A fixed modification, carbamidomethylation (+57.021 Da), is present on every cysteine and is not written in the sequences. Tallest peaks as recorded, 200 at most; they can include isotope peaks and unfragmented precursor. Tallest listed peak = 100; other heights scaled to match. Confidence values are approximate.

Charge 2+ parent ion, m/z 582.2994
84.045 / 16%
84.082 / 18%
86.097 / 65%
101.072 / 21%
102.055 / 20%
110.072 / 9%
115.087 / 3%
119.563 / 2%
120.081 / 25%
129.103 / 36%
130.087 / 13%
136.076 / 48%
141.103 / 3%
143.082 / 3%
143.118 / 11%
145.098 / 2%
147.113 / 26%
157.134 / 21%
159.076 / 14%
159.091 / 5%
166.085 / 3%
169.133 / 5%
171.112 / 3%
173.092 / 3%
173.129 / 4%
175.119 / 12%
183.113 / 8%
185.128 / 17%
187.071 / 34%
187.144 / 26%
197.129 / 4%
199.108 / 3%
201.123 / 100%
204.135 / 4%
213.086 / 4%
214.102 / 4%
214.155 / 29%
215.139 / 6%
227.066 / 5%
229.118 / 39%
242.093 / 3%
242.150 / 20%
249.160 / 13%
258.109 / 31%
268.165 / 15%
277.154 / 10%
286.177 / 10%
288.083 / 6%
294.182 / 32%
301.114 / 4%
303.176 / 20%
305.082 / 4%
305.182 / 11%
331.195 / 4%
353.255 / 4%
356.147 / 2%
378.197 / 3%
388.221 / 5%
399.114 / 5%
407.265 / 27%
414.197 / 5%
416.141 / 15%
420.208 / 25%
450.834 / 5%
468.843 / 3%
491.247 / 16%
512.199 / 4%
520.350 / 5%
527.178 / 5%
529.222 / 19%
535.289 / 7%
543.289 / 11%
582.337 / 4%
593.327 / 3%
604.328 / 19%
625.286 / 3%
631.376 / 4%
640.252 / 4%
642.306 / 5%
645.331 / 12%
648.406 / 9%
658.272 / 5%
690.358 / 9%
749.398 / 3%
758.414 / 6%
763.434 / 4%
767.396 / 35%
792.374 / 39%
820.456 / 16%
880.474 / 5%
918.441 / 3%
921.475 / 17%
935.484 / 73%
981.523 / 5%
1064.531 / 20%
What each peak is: 147.113 = y1 +K; 294.182 = y2 +F; 407.265 = y3 +L; 520.350 = y4 +L; 648.406 = y5 +Q; 763.434 = y6 +D; 820.456 = y7 +G; 935.484 = y8 +D; 1064.531 = y9 +E; 229.118 = b2 +VE; 129.103 = y1-H2O; 130.087 = y1-NH3; 277.154 = y2-NH3; 631.376 = y5-NH3; 201.123 = a2; 288.083 = int DGD; 301.114 = int GDQ; 414.197 = int GDQL; 416.141 = int DGDQ; 84.045 = imm. E-H2O; 84.082 = imm. K-NH3; 86.097 = imm. L/I; 101.072 = imm. Q; 102.055 = imm. E; 120.081 = imm. F
Candidates:
* VEDGDQLLFK (99%)
Calculated mass: 1162.5870 Da
Intensity explained: 46%
Bond coverage: 9 of 9
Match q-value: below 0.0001
Taxon: Verticillium dahliae

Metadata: The biological source of the sample is Verticillium dahliae JR2. The sample: strain: JR2; material: mycelium; medium: potato dextrose medium; time: 72 h growth; extract: GFP-Trap affinity pull-down. The digestion used trypsin. Spectra were acquired on Q Exactive HF. The peak lists were processed by MaxQuant, which moves fragments of known charge to their 1+ m/z.